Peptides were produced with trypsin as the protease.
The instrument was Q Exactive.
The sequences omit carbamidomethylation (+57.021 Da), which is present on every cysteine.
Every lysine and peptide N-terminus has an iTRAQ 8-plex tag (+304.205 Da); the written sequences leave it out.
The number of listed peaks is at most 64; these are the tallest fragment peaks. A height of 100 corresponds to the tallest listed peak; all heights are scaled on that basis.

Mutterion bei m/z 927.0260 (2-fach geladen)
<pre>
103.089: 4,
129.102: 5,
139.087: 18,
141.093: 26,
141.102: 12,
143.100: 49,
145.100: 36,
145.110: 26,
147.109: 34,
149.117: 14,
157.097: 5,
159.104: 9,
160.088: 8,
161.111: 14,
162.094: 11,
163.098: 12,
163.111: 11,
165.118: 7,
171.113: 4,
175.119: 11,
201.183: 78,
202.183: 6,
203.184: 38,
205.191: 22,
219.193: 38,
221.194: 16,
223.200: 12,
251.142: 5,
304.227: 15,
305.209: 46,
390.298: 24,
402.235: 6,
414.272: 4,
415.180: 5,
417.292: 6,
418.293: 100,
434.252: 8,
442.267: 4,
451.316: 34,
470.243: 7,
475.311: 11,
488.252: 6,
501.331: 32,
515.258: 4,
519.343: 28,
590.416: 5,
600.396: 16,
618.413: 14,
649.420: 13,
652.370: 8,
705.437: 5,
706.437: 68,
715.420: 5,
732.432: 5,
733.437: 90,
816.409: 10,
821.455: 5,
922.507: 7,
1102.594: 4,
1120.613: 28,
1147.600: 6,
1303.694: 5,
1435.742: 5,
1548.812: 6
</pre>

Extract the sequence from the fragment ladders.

The precursor, m/z 927.0260 with charge state 2+, has neutral mass 1852.037 Da.

y ladder, starting at 19.018 for water plus a proton, read from the C-terminus:
y1 451.316: +432.298 = K(+304.21)
y3 649.420: +198.104 = possibly P + T
y4 706.437: +57.017 = G
y5 821.455: +115.018 = D
y6 922.507: +101.052 = T
y8 1120.613: +198.106 = possibly P + T
y(n) 1435.742: +315.129 = possibly E + W
Whole peptide (MH+) minus the last y ion: 417.30 = L/I with the terminal +304.21

The b-ion series, read from the N-terminus, with a start of 1.007 (one proton):
b1 418.293: +417.286 = L/I with the terminal +304.21
b2 519.343: +101.050 = T
b3 618.413: +99.070 = V
b4 733.437: +115.024 = D
b(n) 1147.600: +414.163 = an unread stretch

Reading, N- to C-terminus: LTVD<gap 198.106>TDG<gap 198.104>K (unresolved stretches are given as masses). Leu and Ile weigh the same, so both are written L.

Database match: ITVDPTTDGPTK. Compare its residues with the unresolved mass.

Gap 198.106 -> PT (198.100)
Gap 198.104 -> PT (198.100)
Calculated mass 1852.040 Da; observed 1852.037 Da.

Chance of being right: 99%
Labelled peaks: {"418.293": "b1", "733.437": "b4", "706.437": "y4", "305.209": "intact tag", "451.316": "y1", "501.331": "b2-H2O", "519.343": "b2", "1120.613": "y8", "390.298": "a1", "600.396": "b3-H2O", "618.413": "b3", "649.420": "y3", "922.507": "y6", "1147.600": "b8", "705.437": "a4", "715.420": "b4-H2O", "415.180": "internal DPTT", "821.455": "y5", "1435.742": "y11", "590.416": "a3", "1102.594": "y8-H2O"}